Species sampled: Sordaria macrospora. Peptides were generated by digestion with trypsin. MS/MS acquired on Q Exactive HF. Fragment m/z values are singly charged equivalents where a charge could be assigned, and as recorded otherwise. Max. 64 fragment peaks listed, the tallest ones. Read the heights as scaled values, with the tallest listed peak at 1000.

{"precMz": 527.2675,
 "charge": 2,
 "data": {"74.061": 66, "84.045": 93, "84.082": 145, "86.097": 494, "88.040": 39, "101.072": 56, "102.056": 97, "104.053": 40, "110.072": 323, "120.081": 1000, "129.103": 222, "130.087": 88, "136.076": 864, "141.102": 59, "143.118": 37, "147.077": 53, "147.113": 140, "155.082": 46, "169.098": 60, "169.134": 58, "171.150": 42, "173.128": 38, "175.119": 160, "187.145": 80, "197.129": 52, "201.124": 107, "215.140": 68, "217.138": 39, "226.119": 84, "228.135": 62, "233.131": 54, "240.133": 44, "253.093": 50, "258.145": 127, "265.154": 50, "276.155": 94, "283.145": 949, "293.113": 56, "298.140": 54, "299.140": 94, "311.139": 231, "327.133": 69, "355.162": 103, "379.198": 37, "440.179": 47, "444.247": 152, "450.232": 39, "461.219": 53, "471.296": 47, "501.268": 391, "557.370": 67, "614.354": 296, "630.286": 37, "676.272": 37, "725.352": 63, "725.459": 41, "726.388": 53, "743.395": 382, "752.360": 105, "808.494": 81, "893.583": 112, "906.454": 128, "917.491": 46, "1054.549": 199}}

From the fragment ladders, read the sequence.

The precursor's neutral mass is 1052.520 Da, given m/z 527.2675 and charge 2+.

Here is the y series, read from the C-terminus and starting from water plus a proton (19.018):
y1 147.113: +128.095 = K
y2 276.155: +129.042 = E
y4 444.247: +168.092 = a mass that would fit A + P
y5 501.268: +57.021 = G
y6 614.354: +113.086 = L/I
y7 743.395: +129.041 = E
y8 906.454: +163.059 = Y
What is left from the last y ion to MH+: 147.07 = F

The b ladder begins at 1.007 (a proton) and is read from the N-terminus:
b2 311.139: +310.132 = a mass that would fit F + Y
b3 440.179: +129.040 = E

That gives FYELG[168.092 Da]EK; these steps do not settle the rest. Leu and Ile weigh the same, so both are written L.

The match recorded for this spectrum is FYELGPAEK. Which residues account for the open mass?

PA accounts for the 168.092 gap (calc. 168.090).
The whole peptide comes to 1052.518 Da, against 1052.520 measured.

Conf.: 99%
Peak assignments: 147.113: y1+; 276.155: y2+; 444.247: y4+; 501.268: y5+; 614.354: y6+; 743.395: y7+; 906.454: y8+; 311.139: b2+; 440.179: b3+; 129.103: y1-H2O+; 130.087: y1-NH3+; 258.145: y2-H2O+; 283.145: a2+; 141.102: int. PA-CO; 155.082: int. GP; 169.098: int. PA; 226.119: int. GPA; 293.113: int. YE; 298.140: int. PAE; 355.162: int. GPAE; 84.045: immonium E-H2O; 84.082: immonium K-NH3; 86.097: immonium L/I; 102.056: immonium E; 120.081: immonium F; 136.076: immonium Y